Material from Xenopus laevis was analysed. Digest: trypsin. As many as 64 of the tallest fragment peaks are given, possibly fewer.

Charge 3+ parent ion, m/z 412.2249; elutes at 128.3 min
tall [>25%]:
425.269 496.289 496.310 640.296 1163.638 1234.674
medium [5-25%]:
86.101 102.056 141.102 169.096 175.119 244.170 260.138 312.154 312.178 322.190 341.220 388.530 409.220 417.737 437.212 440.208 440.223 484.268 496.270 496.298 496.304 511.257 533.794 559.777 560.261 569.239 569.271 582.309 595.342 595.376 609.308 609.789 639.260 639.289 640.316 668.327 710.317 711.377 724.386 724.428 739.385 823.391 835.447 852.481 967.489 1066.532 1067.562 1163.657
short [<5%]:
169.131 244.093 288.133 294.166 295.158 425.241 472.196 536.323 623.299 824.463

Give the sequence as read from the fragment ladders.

For the precursor at m/z 412.2249 in charge state 3+, the neutral mass is 1233.653 Da.

The y-ion series, read from the C-terminus, with a start of 19.018 (water plus a proton):
y1 175.119: +156.101 = R
y2 312.178: +137.059 = H
y3 425.269: +113.091 = L/I
y4 496.298: +71.029 = A
y5 595.376: +99.078 = V
y6 724.428: +129.052 = E
y7 852.481: +128.053 = Q
y8 967.489: +115.008 = D
MH+ - last y ion: 267.17 = a gap of unknown composition

b ions, from the N-terminus, starting at a proton (1.007):
b2 169.096: +168.089 = a gap that may be A + P (this step gives no order)
b 511.257: +342.161 = a gap that may be R + W (this step gives no order)
b 640.296: +129.039 = E

From b 169.096, y 967.489 and the neutral mass: 99.08 = V

Result: <168.089>VDQEVALHR, incomplete where a mass is shown. Leu and Ile weigh the same, so both are written L.

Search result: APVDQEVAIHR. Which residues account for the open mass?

AP weighs 168.090, for the gap of 168.089.
Whole peptide: calculated 1233.647 Da, measured 1233.653.

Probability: 0.99
Fragment assignments:
* 102.056 = E immonium
* 141.102 = a2
* 169.096 = b2
* 175.119 = y1
* 294.166 = y2-H2O
* 295.158 = y2-NH3
* 312.154 = int PVD
* 312.178 = y2
* 322.190 = int AIH
* 417.737 = y7-H2O²⁺
* 425.269 = y3
* 440.223 = int PVDQ
* 484.268 = y8²⁺
* 496.298 = y4
* 511.257 = b5
* 533.794 = y9²⁺
* 569.271 = int PVDQE
* 582.309 = y10²⁺
* 595.376 = y5
* 640.296 = b6
* 668.327 = int PVDQEV
* 711.377 = a7
* 724.428 = y6
* 739.385 = b7
* 835.447 = y7-NH3
* 852.481 = y7
* 967.489 = y8
* 1066.532 = y9
* 1163.638 = y10
* 1234.674 = prec